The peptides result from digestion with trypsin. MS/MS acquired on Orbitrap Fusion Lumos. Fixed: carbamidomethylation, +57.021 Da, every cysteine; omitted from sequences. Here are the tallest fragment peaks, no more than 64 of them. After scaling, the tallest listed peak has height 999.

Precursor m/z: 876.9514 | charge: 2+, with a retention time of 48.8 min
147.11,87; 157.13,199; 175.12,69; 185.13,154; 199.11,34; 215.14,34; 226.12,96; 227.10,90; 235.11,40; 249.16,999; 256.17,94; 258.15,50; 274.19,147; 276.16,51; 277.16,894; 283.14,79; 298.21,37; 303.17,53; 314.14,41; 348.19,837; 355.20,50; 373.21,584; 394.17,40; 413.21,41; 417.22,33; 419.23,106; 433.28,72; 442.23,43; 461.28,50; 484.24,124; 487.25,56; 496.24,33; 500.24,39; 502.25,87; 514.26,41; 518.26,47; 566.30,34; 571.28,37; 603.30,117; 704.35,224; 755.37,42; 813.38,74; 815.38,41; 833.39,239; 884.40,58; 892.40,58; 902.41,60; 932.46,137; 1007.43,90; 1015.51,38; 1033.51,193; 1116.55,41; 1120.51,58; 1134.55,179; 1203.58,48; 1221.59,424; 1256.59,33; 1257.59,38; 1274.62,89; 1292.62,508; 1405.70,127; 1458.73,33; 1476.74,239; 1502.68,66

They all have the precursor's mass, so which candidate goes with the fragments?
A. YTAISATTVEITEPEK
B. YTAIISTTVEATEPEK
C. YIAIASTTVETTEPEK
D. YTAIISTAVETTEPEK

Best fit: C

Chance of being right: 99%
Fragment annotation: 147.11 y1 | 157.13 internal IA-CO | 185.13 internal IA | 199.11 internal EP-CO | 227.10 internal EP | 249.16 a2 | 256.17 internal AIA | 258.15 y2-H2O | 276.16 y2 | 277.16 b2 | 298.21 internal IAI | 348.19 b3 | 355.20 y3-H2O | 373.21 y3 | 433.28 a4 | 461.28 b4 | 484.24 y4-H2O | 502.25 y4 | 603.30 y5 | 704.35 y6 | 815.38 y7-H2O | 833.39 y7 | 932.46 y8 | 1015.51 y9-H2O | 1033.51 y9 | 1116.55 y10-H2O | 1134.55 y10 | 1203.58 y11-H2O | 1221.59 y11 | 1274.62 y12-H2O | 1292.62 y12 | 1405.70 y13 | 1458.73 y14-H2O | 1476.74 y14